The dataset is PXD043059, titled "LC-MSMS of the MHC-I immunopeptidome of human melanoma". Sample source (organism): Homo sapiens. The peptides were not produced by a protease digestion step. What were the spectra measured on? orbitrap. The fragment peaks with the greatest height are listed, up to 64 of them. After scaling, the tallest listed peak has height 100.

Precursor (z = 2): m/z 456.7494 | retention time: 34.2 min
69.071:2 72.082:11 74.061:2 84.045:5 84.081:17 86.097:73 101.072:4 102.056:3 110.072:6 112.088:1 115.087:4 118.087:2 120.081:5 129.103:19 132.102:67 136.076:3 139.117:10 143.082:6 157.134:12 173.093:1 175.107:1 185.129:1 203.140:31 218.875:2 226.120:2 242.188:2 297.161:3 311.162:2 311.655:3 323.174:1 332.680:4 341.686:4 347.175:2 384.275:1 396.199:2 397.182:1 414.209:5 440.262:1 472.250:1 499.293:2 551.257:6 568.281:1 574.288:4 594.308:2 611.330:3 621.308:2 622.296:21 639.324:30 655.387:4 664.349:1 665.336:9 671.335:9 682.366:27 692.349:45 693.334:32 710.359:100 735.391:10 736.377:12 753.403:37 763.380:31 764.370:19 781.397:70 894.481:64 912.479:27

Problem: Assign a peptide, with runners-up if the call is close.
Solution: QERPGAAAI (confidence 0.99)

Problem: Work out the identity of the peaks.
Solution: {"imm(E-H2O)": 84.045, "imm(L/I)": 86.097, "a1": 101.072, "imm(E)": 102.056, "imm(R-NH3)": 112.088, "internal AA-CO": 115.087, "y1": 132.102, "internal AA": 143.082, "y2-H2O": 185.129, "y2": 203.140, "internal PGA": 226.120, "b6-H2O(2+)": 311.162, "b6-NH3(2+)": 311.655, "b7-NH3(2+)": 347.175, "b3-H2O": 396.199, "b3-NH3": 397.182, "b3": 414.209, "y6": 499.293, "b5-NH3": 551.257, "b5": 568.281, "a6": 611.330, "b6-H2O": 621.308, "b6-NH3": 622.296, "b6": 639.324, "y7": 655.387, "a7": 682.366, "b7-H2O": 692.349, "b7-NH3": 693.334, "b7": 710.359, "a8": 753.403, "b8-H2O": 763.380, "b8-NH3": 764.370, "b8": 781.397}

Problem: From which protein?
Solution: Ataxin-2-like protein (ATXN2L, Q8WWM7), residues 88 to 96.

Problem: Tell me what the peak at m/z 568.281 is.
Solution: The ion at m/z 568.281 is b5, corresponding to the first 5 residues (QERPG), charge 1+.